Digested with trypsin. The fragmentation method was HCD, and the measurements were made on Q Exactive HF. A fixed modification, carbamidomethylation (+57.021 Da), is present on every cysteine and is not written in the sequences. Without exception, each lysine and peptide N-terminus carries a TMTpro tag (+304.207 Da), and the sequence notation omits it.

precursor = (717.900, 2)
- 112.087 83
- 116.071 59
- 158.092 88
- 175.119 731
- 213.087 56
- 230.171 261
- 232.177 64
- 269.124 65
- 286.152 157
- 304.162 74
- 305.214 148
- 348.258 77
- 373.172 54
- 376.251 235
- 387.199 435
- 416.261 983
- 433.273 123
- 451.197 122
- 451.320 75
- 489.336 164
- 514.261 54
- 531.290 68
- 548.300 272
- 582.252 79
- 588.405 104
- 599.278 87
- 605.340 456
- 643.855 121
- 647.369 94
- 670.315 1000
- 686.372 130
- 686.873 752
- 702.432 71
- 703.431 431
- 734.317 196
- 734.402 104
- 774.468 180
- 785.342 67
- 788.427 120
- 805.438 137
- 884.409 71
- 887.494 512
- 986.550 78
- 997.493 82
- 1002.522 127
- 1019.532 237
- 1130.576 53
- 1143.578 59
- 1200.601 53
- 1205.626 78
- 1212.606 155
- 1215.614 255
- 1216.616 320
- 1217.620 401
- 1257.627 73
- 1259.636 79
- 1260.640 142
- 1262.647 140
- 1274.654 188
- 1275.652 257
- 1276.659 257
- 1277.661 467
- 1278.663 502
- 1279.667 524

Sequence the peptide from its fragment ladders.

The precursor appears at m/z 717.900 with charge 2+; its neutral mass is 1433.785 Da.

Reading the y ions from the C-terminus, with water plus a proton (19.018) as the start:
y1 175.119: +156.101 = R
y3 416.261: +241.142 = possibly L/I + Q
y4 531.290: +115.029 = D
y? 788.427: +257.137 = possibly R + T
y? 887.494: +99.067 = V
y? 1002.522: +115.028 = D
From the last y ion up to MH+: 432.27 = Q with the terminal +304.21

The b ladder begins at 1.007 (a proton) and is read from the N-terminus:
b1 433.273: +432.266 = Q with the terminal +304.21
b2 548.300: +115.027 = D
b3 647.369: +99.069 = V
b4 734.402: +87.033 = S
b5 805.438: +71.036 = A
b7 1019.532: +214.094 = possibly D + V
MH+ less water exceeds the last b ion by 397.25, corresponding to residues not identified by this step

The complement of y 531.290 lies 99.07 from b 805.438: V

So far the sequence reads QDVSAVD[241.142 Da]R, with masses in place of the unread parts.

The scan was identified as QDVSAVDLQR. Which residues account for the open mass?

241.142 Da is LQ, whose residues add up to 241.143.
Calculated mass 1433.780 Da; observed 1433.785 Da.

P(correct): 0.99
Fragment matches:
m/z 112.087: immonium R-NH3
m/z 158.092: y1-NH3
m/z 175.119: y1
m/z 286.152: y2-NH3
m/z 305.214: intact tag
m/z 373.172: DVSA internal
m/z 416.261: y3
m/z 433.273: b1
m/z 514.261: y4-NH3
m/z 531.290: y4
m/z 548.300: b2
m/z 647.369: b3
m/z 734.402: b4
m/z 788.427: y7
m/z 805.438: b5
m/z 887.494: y8
m/z 1002.522: y9
m/z 1019.532: b7
Probable second peptide in the scan: ALVDAPDM(+15.99)ER [z=2] - y2 304.162, y3 451.197, b2 489.336, b3 588.405, b4 703.431, y6 734.317, b5 774.468, b7 986.550